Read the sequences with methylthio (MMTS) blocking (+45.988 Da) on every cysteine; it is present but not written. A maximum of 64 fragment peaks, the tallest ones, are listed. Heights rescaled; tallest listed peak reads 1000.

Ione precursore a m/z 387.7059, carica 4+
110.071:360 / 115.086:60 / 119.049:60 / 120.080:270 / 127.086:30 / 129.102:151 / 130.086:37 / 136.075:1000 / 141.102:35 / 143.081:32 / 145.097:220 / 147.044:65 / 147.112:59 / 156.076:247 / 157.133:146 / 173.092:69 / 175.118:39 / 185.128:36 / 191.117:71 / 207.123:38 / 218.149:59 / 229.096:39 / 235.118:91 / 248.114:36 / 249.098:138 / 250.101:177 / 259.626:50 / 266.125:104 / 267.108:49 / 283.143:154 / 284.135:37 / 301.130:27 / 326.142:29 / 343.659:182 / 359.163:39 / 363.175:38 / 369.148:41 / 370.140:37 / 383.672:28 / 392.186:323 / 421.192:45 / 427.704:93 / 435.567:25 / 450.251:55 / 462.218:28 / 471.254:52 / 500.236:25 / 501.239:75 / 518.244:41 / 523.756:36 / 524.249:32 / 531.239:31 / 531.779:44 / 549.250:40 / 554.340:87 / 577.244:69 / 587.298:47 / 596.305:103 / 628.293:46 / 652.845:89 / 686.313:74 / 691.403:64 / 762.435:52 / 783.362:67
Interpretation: TAALEYHAHPRPGK
ID confidence: high
Elemental formula: C69H106N22O19; Monoisotopic mass: 1546.8005 Da; Intensity explained: 41%; Bond coverage: 9 of 13; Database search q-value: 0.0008; Precursor neutral mass: 1546.794 Da
Peak identities:
110.071	immonium H
129.102	y1-H2O
130.086	y1-NH3
136.075	immonium Y
145.097	a2
147.112	y1
173.092	b2
435.567	y11 3+
450.251	y8 2+
531.779	y9 2+
554.340	y5
587.298	y10-H2O 2+
596.305	y10 2+
652.845	y11 2+
691.403	y6
762.435	y7

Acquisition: Protein digestion was performed with trypsin. Fragmentation: HCD; instrument: Orbitrap Exploris 480.